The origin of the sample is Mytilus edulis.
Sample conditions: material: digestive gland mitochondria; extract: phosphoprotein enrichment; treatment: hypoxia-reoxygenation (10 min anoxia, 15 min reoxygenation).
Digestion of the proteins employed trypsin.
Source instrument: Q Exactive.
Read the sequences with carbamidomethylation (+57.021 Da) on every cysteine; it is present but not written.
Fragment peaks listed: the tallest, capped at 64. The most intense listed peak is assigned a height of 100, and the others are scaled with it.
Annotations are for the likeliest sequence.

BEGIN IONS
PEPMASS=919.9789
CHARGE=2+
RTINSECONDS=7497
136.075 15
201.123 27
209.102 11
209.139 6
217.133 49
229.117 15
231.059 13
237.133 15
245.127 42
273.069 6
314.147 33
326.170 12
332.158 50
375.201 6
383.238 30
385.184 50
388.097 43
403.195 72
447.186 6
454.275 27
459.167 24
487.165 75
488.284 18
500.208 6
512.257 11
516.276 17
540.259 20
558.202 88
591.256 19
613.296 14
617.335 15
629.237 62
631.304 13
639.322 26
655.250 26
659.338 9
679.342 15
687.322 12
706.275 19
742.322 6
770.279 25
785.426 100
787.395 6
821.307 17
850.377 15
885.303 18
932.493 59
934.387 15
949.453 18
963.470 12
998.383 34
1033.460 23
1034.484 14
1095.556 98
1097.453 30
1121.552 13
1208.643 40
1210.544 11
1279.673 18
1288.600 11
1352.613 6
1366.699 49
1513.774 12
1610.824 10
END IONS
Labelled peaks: 383.24: y3, 454.28: y4, 617.34: y5, 785.43: y7, 932.49: y8, 1095.56: y9, 1208.64: y10, 1279.67: y11, 1366.70: y12, 1513.77: y13, 1610.82: y14, 229.12: b2, 326.17: b3, 631.30: b6, 613.30: b6-H2O, 201.12: a2, 314.15: internal PFS-H2O, 332.16: internal PFS, 403.20: internal PFSA, 516.28: internal PFSAI, 639.32: internal PAYAHV, 679.34: internal PFSAIY, 136.08: imm(Y)
Match: DIPFSAIYFPAYAHVK, 0.99
PTMs: none
Bond coverage: 11 of 15
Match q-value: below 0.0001
Precursor neutral mass: 1837.943 Da